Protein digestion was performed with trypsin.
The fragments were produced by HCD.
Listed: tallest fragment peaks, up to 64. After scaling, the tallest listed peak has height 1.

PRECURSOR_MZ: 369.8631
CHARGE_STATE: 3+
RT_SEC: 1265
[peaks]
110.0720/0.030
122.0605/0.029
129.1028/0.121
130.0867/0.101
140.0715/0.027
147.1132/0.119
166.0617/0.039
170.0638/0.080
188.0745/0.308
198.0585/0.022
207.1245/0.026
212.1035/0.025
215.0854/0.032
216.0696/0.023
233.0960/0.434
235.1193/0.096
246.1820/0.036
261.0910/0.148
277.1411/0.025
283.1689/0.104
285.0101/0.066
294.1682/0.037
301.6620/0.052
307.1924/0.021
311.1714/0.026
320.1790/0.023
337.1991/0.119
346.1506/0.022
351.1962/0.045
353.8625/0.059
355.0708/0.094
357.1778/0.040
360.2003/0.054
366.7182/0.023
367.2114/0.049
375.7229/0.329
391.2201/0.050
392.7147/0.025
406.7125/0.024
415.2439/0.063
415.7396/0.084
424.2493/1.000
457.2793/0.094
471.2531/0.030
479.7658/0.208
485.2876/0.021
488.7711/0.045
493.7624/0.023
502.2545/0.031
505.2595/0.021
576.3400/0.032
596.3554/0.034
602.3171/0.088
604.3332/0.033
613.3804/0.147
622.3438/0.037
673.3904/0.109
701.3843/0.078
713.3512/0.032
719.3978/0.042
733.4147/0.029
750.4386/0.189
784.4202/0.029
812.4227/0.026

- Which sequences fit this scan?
  MEPHRPNVK (prob. 99%)

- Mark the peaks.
  - 424.25: y7²⁺
- 233.10: a2
- 375.72: y6²⁺
- 479.77: y8-H2O²⁺
- 750.44: y6
- 261.09: b2
- 613.38: y5
- 129.10: y1-H2O
- 147.11: y1
- 283.17: y7³⁺
- 130.09: y1-NH3
- 235.12: int. PH
- 457.28: y4
- 602.32: int. PHRPN
- 415.74: y7-NH3²⁺
- 701.38: int. PHRPNV
- 391.22: int. PHR
- 367.21: y6-NH3²⁺
- 488.77: y8²⁺
- 294.17: int. HR
- 246.18: y2
- 596.36: y5-NH3
- 110.07: immonium H
- 733.41: y6-NH3
- 311.17: int. PNV
- 207.12: int. PH-CO
- 212.10: int. PN
- 307.19: y5²⁺